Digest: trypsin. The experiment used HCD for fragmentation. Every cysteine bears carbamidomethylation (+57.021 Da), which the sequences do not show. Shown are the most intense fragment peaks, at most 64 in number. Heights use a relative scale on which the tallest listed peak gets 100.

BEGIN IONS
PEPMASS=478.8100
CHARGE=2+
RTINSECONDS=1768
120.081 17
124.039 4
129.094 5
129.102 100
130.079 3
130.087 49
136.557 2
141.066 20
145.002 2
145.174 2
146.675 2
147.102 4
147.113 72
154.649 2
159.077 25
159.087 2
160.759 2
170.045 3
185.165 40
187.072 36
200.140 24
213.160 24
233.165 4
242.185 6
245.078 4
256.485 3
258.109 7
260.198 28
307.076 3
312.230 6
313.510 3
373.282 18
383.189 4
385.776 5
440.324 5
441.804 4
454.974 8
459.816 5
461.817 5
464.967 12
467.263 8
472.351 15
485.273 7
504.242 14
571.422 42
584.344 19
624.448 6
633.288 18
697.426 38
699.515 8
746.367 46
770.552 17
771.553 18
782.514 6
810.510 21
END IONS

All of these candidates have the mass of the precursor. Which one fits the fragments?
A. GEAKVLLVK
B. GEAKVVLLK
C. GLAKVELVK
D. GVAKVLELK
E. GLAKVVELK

Answer: B (GEAKVVLLK). Matched b and y ions per candidate: 10 for A, 14 for B, 2 for C, 4 for D and 4 for E.

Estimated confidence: 99%
Ion assignments: y1-H2O 129.102, y1-NH3 130.087, y1 147.113, a2 159.077, int. VL-CO 185.165, b2 187.072, int. AK 200.140, int. VL 213.160, y2-H2O 242.185, b3 258.109, y2 260.198, int. VVL 312.230, y3 373.282, y7²⁺ 385.776, int. KVVL 440.324, b5-H2O 467.263, y4 472.351, b5 485.273, y5 571.422, b6 584.344, b7 697.426, y6 699.515, y7 770.552, a8 782.514, b8 810.510